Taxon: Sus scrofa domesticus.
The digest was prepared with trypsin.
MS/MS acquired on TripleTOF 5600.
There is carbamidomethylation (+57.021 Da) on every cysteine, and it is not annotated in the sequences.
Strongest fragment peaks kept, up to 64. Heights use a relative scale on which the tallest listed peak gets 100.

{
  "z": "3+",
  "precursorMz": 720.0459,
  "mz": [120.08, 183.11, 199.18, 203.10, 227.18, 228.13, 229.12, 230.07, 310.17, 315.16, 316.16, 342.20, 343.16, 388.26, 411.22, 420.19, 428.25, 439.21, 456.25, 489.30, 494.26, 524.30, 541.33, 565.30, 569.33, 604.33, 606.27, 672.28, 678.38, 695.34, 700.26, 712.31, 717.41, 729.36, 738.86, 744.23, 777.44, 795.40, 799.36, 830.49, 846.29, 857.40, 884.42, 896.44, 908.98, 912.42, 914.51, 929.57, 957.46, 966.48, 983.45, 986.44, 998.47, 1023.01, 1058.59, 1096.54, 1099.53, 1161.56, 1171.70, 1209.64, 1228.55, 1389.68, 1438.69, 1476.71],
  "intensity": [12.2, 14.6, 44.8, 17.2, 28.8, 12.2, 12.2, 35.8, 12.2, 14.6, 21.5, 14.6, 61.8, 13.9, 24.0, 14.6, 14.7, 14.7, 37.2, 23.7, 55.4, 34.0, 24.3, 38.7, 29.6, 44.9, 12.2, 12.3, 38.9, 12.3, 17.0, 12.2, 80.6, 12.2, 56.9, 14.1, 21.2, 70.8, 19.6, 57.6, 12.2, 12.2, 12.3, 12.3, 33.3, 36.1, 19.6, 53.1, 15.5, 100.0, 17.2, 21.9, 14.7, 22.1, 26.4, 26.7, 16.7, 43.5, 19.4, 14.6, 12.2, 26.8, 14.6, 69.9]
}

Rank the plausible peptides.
{"ILDNLISDLSCHVIAPSYK": "very high"}

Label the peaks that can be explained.
966.48 is y17++, 795.40 is y14++, 1476.71 is y13, 343.16 is LDN internal, 738.86 is y13++, 494.26 is y4, 199.18 is a2, 1161.56 is y10, 678.38 is y6, 565.30 is y5, 456.25 is b4, 230.07 is DN internal, 908.98 is y16++, 569.33 is b5, 227.18 is b2, 1389.68 is y12, 541.33 is a5, 1023.01 is y18++, 777.44 is y7, 914.51 is y8, 957.46 is y17-H2O++, 428.25 is a4, 439.21 is b4-NH3, 342.20 is b3, 695.34 is y12++, 228.13 is NL internal, 229.12 is LD internal

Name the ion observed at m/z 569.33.
What appears at m/z 569.33 is b5, namely the first 5 residues (ILDNL), charge 1+.

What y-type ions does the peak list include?
y4, y5, y6, y7, y8, y10, y12, y13, y14, y16, y17 and y18.